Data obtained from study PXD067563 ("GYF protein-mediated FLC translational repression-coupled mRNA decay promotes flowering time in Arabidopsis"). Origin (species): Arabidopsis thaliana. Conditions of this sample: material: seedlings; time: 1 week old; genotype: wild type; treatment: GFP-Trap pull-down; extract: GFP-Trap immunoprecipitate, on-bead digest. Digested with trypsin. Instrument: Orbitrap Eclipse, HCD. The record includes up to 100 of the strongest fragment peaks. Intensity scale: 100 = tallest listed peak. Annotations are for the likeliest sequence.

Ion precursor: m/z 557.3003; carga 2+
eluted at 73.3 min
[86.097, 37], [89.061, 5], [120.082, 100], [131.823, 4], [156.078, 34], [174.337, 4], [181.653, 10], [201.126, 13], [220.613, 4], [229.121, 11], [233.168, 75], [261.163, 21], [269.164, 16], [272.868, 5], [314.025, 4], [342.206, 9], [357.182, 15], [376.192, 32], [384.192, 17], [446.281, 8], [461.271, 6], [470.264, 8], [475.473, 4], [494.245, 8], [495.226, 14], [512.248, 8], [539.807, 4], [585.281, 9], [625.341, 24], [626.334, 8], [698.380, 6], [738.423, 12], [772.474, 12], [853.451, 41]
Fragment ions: y1 156.078, y2 269.164, y3 384.192, y4 512.248, y5 625.341, y6 738.423, y7 853.451, b2 261.163, b3 376.192, y4-H2O 494.245, y4-NH3 495.226, a2 233.168, internal LD-CO 201.126, internal LD 229.121, internal LDI 342.206, internal LQD 357.182, internal DILQ 470.264, immonium L/I 86.097, immonium F 120.082
Peptide: FLDILQDLH
Confidence: 99%
Elemental formula: C52H80N12O15; Precursor mass error: -0.5 ppm; Cleavages seen: 7 of 8; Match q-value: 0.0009; Peptide ends: one end was not made by the enzyme; Order taken from the database: F1-L2